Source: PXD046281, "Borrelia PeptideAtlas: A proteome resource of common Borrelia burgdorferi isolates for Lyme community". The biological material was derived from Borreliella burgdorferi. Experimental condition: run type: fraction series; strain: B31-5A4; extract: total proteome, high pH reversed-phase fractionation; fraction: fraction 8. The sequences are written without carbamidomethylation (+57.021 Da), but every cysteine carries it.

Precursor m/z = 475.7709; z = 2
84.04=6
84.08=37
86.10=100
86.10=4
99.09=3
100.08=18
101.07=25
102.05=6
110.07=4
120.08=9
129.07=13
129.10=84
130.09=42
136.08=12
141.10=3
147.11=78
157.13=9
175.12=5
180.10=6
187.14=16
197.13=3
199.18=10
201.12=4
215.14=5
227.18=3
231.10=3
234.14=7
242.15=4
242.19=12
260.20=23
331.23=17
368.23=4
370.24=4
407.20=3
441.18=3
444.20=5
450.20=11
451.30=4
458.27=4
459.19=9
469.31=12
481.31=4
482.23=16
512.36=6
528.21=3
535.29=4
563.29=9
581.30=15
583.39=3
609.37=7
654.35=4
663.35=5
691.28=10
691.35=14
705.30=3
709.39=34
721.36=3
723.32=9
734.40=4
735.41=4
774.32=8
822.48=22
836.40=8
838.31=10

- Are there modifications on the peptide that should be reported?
  Modified: yes (deamidation on N5).

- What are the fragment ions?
  147.11 -> y1 | 260.20 -> y2 | 331.23 -> y3 | 822.48 -> y7 | 691.35 -> b6 | 129.10 -> y1-H2O | 130.09 -> y1-NH3 | 242.19 -> y2-H2O | 101.07 -> a1 | 663.35 -> a6 | 84.04 -> imm. Q-NH3 | 84.08 -> imm. K-NH3 | 86.10 -> imm. L/I | 120.08 -> imm. F

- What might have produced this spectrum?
  QFTKN(deam)ALK (prob. 0.99)

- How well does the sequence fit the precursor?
  The theoretical value, m/z 475.7689, yields a relative error of +4.2 ppm.

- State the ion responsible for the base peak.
  m/z 86.10 = imm. L/I; the immonium ion of leucine or isoleucine.

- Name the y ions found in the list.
  y1, y2, y3 and y7.

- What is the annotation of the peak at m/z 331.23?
  m/z 331.23 represents y3, namely the last 3 residues (ALK), charge 1+.